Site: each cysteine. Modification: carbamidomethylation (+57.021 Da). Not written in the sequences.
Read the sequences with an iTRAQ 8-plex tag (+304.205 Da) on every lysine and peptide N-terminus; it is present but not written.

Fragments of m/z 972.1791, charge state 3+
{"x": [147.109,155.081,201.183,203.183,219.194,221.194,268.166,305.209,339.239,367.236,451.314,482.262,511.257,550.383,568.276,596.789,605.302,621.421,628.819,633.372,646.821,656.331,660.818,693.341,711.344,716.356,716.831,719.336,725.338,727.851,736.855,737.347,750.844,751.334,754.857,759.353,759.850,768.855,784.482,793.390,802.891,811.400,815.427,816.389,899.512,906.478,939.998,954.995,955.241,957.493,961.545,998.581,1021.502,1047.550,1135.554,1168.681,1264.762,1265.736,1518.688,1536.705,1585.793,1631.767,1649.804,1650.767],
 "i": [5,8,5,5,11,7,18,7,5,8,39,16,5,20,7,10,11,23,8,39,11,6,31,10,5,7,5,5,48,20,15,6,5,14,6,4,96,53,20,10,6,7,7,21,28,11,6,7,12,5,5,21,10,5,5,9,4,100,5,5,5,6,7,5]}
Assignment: GFM(ox)HLDNGQESIPGLVDYAVK
Confidence: secure, 99%
Next best: none close
Modified residues: oxidation on M3; Formula: C116[13C]14H204N32[15N]2O39S; Theoretical neutral mass: 2913.5156 Da; Precursor error: -0.0 ppm; Matched intensity: 75%; Cleavages seen: 17 of 20; Order not shown by the fragments: G1-M3, G14-L15
Interpreted peaks: 155.08 (internal-PG), 268.17 (internal-IPG), 305.21 (cleaved tag), 367.24 (internal-PGLV), 451.31 (y_1), 482.26 (internal-PGLVD), 511.26 (b_6^2), 550.38 (y_2), 568.28 (b_7^2), 596.79 (b_8^2), 621.42 (y_3), 633.37 (y_9^2), 656.33 (b_3), 660.82 (b_9^2), 716.83 (b_10-NH3^2), 725.34 (b_10^2), 759.85 (b_11-H2O^2), 768.86 (b_11^2), 784.48 (y_4), 793.39 (b_4), 816.39 (b_12-H2O^2), 899.51 (y_5), 906.48 (b_5), 998.58 (y_6), 1021.50 (b_6), 1135.55 (b_7), 1168.68 (y_8), 1265.74 (y_9), 1518.69 (b_11-H2O), 1536.71 (b_11), 1585.79 (b_12-CH4SO), 1631.77 (b_12-H2O), 1649.80 (b_12)

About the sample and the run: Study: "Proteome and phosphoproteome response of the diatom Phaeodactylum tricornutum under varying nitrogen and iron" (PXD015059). This sample is of Phaeodactylum tricornutum origin. The sample: material: cells. Enzyme used for proteolysis: trypsin. Instrument: LTQ Orbitrap Velos.